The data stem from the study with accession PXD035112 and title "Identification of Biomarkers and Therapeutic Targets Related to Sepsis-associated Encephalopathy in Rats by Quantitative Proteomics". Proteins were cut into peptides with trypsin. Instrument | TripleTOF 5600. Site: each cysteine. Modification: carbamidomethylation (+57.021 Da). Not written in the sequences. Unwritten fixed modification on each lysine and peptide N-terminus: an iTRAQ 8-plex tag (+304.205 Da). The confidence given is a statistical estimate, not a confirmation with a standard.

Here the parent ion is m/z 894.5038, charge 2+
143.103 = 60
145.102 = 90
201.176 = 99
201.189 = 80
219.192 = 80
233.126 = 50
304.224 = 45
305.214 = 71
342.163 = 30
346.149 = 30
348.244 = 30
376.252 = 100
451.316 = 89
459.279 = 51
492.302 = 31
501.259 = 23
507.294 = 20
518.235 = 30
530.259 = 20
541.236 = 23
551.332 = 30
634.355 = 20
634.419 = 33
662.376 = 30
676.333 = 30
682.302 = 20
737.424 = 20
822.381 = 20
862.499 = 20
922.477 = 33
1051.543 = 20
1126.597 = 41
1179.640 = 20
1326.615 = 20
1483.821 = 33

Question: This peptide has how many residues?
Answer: It contains 11 residues.

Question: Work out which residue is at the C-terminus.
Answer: K = lysine.

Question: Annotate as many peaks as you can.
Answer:
  305.21 tag ion
  376.25 b1
  451.32 y1
  459.28 b2-H2O
  662.38 b4
  922.48 b6
  1051.54 b7
  1126.60 y7

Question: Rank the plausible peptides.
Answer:
- ATGQPYEQSAK, probability 99%

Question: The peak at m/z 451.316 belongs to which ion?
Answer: At m/z 451.316 the ion is y1, which denotes the last residue (K), charge 1+.

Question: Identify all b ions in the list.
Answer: b1, b4, b6 and b7.